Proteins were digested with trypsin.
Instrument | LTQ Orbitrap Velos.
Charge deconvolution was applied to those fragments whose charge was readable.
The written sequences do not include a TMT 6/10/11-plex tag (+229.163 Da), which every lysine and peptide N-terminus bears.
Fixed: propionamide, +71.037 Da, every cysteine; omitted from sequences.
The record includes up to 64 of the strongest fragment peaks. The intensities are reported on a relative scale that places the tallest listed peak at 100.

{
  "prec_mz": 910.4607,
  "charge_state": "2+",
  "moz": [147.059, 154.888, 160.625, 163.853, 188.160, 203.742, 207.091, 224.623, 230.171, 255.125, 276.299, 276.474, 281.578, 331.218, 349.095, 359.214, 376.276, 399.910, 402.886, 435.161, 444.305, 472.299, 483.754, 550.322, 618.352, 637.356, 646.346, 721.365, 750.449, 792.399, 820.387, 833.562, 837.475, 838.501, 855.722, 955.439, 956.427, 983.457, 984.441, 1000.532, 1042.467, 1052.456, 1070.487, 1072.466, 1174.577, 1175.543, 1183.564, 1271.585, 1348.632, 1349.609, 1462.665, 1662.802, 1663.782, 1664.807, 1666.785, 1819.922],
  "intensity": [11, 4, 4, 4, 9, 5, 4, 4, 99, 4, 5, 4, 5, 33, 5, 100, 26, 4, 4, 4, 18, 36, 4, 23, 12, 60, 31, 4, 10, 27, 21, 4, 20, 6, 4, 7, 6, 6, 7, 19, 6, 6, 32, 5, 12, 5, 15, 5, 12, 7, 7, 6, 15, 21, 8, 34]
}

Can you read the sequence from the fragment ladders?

The neutral mass is 1818.907 Da for the 2+ precursor at m/z 910.4607.

y ladder, read from the C-terminal end, beginning with water plus a proton (19.018):
y1 376.276: +357.258 = K(+229.16)
y2 550.322: +174.046 = C(+71.04)
y3 637.356: +87.034 = S
y4 750.449: +113.093 = L/I
y5 837.475: +87.026 = S
y6 1000.532: +163.057 = Y
y7 1174.577: +174.045 = C(+71.04)
y8 1348.632: +174.055 = C(+71.04)
Subtracting the last y ion from MH+: 471.28 = a gap that fits E + L/I, or N + Q, after taking off the terminal +229.16 (order open)

Take a proton (1.007) as the start and read the b series from the N-terminus:
b1 359.214: +358.207 = E with the terminal +229.16
b2 472.299: +113.085 = L/I
b3 646.346: +174.047 = C(+71.04)
b4 820.387: +174.041 = C(+71.04)
b5 983.457: +163.070 = Y
b6 1070.487: +87.030 = S
b7 1183.564: +113.077 = L/I
From the end of the b ladder to the whole peptide (MH+, less water): 618.34 = a gap, left open

Matched to EICCYSISCK, 1818.908 Da calc. Note that the steps do not separate L from I.

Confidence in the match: 99%
Fragment annotation:
376.276 → y1
550.322 → y2
637.356 → y3
750.449 → y4
837.475 → y5
1000.532 → y6
1174.577 → y7
1348.632 → y8
359.214 → b1
472.299 → b2
646.346 → b3
820.387 → b4
983.457 → b5
1070.487 → b6
1183.564 → b7
331.218 → a1
444.305 → a2
618.352 → a3
792.399 → a4
1819.922 → precursor
230.171 → intact tag